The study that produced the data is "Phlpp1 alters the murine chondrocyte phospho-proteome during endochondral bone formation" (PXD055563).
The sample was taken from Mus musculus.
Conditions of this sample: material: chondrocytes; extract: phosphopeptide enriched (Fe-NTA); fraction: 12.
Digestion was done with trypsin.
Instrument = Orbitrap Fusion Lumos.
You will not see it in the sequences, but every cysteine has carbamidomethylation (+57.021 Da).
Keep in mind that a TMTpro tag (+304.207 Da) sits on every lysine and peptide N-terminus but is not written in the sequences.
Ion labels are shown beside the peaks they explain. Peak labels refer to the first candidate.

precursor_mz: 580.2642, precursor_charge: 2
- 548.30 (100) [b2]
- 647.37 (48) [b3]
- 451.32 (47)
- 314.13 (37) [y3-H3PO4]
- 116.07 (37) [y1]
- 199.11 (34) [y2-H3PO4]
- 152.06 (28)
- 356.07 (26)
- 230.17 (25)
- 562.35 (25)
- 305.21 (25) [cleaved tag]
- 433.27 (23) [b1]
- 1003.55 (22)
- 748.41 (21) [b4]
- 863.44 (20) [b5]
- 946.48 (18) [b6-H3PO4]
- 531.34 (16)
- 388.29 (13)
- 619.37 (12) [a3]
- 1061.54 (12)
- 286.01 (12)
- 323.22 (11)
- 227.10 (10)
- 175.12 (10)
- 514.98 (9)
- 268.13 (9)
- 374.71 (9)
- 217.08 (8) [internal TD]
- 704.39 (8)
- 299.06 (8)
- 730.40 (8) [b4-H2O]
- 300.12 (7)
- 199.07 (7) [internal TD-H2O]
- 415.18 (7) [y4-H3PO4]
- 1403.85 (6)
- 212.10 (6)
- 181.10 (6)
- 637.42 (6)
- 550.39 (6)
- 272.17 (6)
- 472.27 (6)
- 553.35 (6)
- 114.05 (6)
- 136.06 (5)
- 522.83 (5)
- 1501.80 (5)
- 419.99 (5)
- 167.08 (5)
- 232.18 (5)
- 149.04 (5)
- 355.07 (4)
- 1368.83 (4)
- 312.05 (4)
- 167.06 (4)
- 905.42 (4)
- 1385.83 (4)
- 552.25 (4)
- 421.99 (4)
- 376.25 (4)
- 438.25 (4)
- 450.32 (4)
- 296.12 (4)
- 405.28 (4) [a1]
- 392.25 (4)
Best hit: QDVTDT[+79.9663]P
Conf.: confident
Could also be: none in contention
PTMs: phosphorylation on T6; Calculated monoisotopic mass: 1158.5130 Da; Mass error: +0.7 ppm; Matched intensity: 48%; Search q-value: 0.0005